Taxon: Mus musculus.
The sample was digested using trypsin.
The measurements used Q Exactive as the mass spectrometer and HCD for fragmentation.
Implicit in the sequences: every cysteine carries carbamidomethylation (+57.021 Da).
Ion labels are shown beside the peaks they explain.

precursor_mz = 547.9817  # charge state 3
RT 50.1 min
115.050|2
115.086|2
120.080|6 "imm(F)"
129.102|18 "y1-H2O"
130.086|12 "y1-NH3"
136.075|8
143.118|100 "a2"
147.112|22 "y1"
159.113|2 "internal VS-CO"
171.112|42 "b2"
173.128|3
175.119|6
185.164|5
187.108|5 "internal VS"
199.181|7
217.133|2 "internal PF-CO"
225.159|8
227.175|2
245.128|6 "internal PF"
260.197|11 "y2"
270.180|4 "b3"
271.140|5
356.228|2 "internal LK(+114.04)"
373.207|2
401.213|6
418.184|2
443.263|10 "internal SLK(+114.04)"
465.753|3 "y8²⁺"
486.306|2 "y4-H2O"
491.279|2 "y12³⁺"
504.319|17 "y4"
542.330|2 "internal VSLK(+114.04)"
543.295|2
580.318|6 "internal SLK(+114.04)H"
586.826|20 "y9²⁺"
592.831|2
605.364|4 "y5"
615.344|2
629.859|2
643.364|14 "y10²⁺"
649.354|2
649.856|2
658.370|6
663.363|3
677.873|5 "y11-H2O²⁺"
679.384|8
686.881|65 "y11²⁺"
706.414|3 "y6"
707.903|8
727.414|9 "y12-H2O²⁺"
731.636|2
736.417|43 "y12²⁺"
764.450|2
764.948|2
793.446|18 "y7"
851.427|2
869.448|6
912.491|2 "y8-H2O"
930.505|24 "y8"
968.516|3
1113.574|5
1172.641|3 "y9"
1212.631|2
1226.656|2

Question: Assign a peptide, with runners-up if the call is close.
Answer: GLVSLK(+114.04)HSTTPFLK
Estimated probability: 99%